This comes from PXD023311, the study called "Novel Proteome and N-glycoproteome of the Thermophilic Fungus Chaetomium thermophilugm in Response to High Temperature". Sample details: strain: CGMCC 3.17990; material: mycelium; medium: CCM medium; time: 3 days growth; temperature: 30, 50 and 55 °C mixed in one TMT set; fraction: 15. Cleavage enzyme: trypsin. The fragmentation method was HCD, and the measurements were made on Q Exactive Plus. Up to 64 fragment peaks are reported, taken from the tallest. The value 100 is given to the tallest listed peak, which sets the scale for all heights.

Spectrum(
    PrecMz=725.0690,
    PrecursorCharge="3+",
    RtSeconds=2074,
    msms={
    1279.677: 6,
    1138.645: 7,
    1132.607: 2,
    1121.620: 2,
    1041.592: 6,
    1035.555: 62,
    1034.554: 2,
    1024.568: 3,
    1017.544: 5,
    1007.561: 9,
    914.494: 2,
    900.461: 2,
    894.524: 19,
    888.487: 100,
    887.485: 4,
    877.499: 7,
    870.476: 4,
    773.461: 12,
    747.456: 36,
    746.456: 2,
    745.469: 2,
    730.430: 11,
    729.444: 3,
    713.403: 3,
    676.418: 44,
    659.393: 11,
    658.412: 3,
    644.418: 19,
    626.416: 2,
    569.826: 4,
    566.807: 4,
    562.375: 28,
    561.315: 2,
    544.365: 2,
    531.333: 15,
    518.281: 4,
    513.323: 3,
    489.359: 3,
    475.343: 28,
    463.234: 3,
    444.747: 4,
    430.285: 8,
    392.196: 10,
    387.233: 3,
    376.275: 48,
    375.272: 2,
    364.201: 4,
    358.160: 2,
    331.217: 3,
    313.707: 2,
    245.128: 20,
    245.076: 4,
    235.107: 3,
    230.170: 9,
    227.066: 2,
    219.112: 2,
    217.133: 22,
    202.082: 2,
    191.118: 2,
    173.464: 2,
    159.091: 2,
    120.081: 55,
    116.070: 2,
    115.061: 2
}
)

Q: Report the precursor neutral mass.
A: It is 2172.185 Da, since (m/z − 1.00728) × 3 gives that value.

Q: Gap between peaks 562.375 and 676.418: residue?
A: The match is asparagine (N): gap 114.043, residue mass 114.043.

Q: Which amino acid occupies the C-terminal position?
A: It is lysine (K).

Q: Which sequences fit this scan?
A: (+229.16)-TVTLEDFPFFANSVK(+229.16) [99%]

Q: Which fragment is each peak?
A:
y1: 376.275
y2: 475.343
y3: 562.375
y4: 676.418
y5: 747.456
y6: 894.524
y7: 1041.592
y8: 1138.645
y8^2: 569.826
b1: 331.217
b2: 430.285
b3: 531.333
b4: 644.418
b5: 773.461
b6: 888.487
b7: 1035.555
b8: 1132.607
b9: 1279.677
y3-18: 544.365
y4-18: 658.412
y4-17: 659.393
y5-18: 729.444
y5-17: 730.430
y6-17: 877.499
y7-17: 1024.568
y8-17: 1121.620
y8-17^2: 561.315
b3-18: 513.323
b6-18: 870.476
b7-18: 1017.544
a5: 745.469
a7: 1007.561
int(FA-28): 191.118
int(NS): 202.082
int(FP-28): 217.133
int(FA): 219.112
int(ED-18): 227.066
int(ED): 245.076
int(FP): 245.128
int(LED): 358.160
int(FPF): 392.196
int(PFFA): 463.234
F immonium: 120.081
tag ion: 230.170

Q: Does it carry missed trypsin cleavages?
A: Missed sites: 0.

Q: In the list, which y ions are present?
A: y1, y2, y3, y4, y5, y6, y7 and y8.

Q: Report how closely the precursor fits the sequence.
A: Theoretical m/z 725.0697; mass error -1.0 ppm.

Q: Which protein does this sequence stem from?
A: Autophagy-related protein 3 (CTHT_0011910, G0S107, Chaetomium thermophilum), residues 218 to 232.